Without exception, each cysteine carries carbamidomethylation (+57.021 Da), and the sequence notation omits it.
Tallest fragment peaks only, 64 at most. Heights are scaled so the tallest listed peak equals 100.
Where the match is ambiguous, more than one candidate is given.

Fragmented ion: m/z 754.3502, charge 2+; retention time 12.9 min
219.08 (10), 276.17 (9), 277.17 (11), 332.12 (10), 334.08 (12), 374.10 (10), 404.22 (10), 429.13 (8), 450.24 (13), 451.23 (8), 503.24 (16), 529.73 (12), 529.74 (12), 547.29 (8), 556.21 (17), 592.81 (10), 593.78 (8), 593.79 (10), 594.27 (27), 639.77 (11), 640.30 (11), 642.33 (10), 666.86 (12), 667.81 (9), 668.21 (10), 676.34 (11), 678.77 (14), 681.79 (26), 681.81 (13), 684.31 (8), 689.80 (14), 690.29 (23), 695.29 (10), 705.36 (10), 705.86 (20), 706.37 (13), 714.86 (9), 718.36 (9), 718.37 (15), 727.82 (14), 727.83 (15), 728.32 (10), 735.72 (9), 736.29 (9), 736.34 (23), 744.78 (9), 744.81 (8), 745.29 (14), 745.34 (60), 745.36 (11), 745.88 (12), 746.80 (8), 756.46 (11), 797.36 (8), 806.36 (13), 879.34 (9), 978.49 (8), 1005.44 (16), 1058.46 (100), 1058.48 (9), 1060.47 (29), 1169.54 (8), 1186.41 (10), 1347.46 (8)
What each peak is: 503.24 (y5), 718.37 (y7), 1058.46 (y9), 529.73 (y9 2+), 593.78 (y10 2+), 450.24 (b4), 547.29 (b5), 1005.44 (b8), 1169.54 (y10-NH3), 705.36 (precursor-H3PO4 2+), 745.34 (precursor-H2O 2+), 556.21 (int. KPY(+79.97)S)
Possible identities:
1) SSFKPY(+79.97)SKPGSDK, very likely
Modified residues: phosphorylation on Y6; Chemical formula: C64H99N16O24P; Error: +6.8 ppm; Matched intensity: 31%; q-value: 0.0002; Taxon: Homo sapiens; Stretches of unproven order: S1-F3, S7-K8, P9-K13

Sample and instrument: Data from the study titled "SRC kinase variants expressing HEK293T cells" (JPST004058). Biological source: Homo sapiens. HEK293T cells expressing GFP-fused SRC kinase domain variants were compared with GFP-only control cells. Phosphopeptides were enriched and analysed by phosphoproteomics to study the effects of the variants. The sample: strain: HEK293T; material: cell lysate; extract: TiO2 phosphopeptide enrichment. Proteolytic enzyme: trypsin.